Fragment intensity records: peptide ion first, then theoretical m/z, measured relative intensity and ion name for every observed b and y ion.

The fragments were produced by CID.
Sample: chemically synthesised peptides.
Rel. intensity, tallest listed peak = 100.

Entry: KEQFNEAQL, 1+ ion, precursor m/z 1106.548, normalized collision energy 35
386.2034=3%(b3+)  533.2719=11%(b4+)  574.2831=2%(y5+)  647.3148=9%(b5+)  721.3515=6%(y6+)
776.3574=34%(b6+)  847.3945=61%(b7+)  849.4101=9%(y7+)  975.4531=100%(b8+)  978.4527=6%(y8+)

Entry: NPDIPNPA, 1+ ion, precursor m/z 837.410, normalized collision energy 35
301.1506=2%(y3+)  327.1299=2%(b3+)  398.2034=100%(y4+)  440.2140=32%(b4+)  511.2875=14%(y5+)
537.2667=3%(b5+)  626.3144=2%(y6+)  651.3097=31%(b6+)  723.3672=19%(y7+)  748.3624=3%(b7+)

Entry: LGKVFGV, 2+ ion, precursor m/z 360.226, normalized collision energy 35
118.0863=7%(y1+)  171.1128=12%(b2+)  175.1077=16%(y2+)  299.2078=5%(b3+)  301.6867=4%(b6++)
303.6841=6%(y6++)  322.1761=10%(y3+)  398.2762=10%(b4+)  421.2445=3%(y4+)  545.3446=26%(b5+)
549.3395=35%(y5+)  602.3661=27%(b6+)  606.3610=100%(y6+)

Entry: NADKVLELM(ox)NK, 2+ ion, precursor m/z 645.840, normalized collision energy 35
261.1557=18%(y2+)  301.1143=7%(b3+)  325.6625=2%(y5++)  408.1911=31%(y3+)  429.2092=41%(b4+)
431.7388=1%(y7++)  495.7863=6%(y8++)  515.7655=3%(b9++)  521.2752=54%(y4+)  528.2776=53%(b5+)
553.2997=76%(y9++)  588.8183=41%(y10++)  650.3178=3%(y5+)  763.4019=100%(y6+)  770.4043=32%(b7+)
862.4703=62%(y7+)  883.4883=22%(b8+)  990.5652=20%(y8+)  1030.5238=10%(b9+)  1144.5667=6%(b10+)

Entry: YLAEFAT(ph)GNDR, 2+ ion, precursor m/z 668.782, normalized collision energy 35
277.1547=52%(b2+)  290.1459=7%(y2+)  348.1918=30%(b3+)  404.1888=7%(y3+)  430.6685=11%(y7++)
461.2103=43%(y4+)  477.2344=28%(b4+)  495.1898=3%(y8++)  530.7084=38%(y9++)  587.2504=11%(y10++)
624.3028=29%(b5+)  642.2243=39%(y5+)  695.3399=15%(b6+)  713.2614=48%(y6+)  860.3298=72%(y7+)
876.3539=2%(b7+)  933.3754=2%(b8+)  989.3724=25%(y8+)  1047.4183=5%(b9+)  1060.4095=100%(y9+)
1162.4452=6%(b10+)  1173.4937=2%(y10+)

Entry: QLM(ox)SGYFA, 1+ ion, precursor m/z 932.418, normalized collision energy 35
389.1853=8%(b3+)  476.2173=3%(b4+)  533.2388=9%(b5+)  544.2402=3%(y5+)  691.2756=21%(y6+)
696.3021=84%(b6+)  804.3597=1%(y7+)  843.3705=100%(b7+)

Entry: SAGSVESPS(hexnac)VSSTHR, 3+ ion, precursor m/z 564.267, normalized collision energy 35
216.0979=1%(b3+)  303.1299=3%(b4+)  402.1983=4%(b5+)  531.2409=1%(b6+)  537.2647=4%(y8++)
580.7808=7%(y9++)  645.3021=24%(y10++)  694.8362=16%(y11++)  738.3522=6%(y12++)  758.8417=6%(b14++)
766.8630=100%(y13++)  802.3815=1%(y14++)

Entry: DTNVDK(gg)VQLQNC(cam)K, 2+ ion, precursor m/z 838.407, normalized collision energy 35
307.1435=10%(y2+)  331.1248=9%(b3+)  421.1864=33%(y3+)  430.1932=12%(b4+)  507.7462=1%(b8++)
545.2202=10%(b5+)  549.2449=44%(y4+)  566.3006=9%(y8++)  623.8141=4%(y9++)  628.3175=3%(b10++)
662.3290=93%(y5+)  673.3483=27%(y10++)  685.3389=2%(b11++)  730.3698=40%(y11++)  765.3543=5%(b12++)
780.8936=92%(y12++)  787.3581=16%(b6+)  790.3876=100%(y6+)  886.4265=38%(b7+)  889.4560=70%(y7+)
1014.4850=28%(b8+)  1127.5691=33%(b9+)  1131.5939=38%(y8+)  1246.6208=63%(y9+)  1255.6277=27%(b10+)
1345.6892=6%(y10+)  1369.6707=7%(b11+)  1529.7013=7%(b12+)

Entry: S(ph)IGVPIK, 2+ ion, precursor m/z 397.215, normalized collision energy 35
147.1128=7%(y1+)  260.1969=2%(y2+)  281.0897=28%(b2+)  338.1112=3%(b3+)  357.2496=95%(y3+)
437.1796=74%(b4+)  456.3181=5%(y4+)  513.3395=100%(y5+)  626.4236=1%(y6+)  647.3164=10%(b6+)

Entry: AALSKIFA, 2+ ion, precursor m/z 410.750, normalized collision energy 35
143.0815=23%(b2+)  237.1234=12%(y2+)  256.1656=17%(b3+)  339.7129=64%(y6++)  343.1976=8%(b4+)
350.2074=2%(y3+)  366.2262=15%(b7++)  375.2314=3%(y7++)  471.2926=3%(b5+)  478.3024=11%(y4+)
565.3344=59%(y5+)  584.3766=14%(b6+)  678.4185=100%(y6+)  731.4450=20%(b7+)  749.4556=3%(y7+)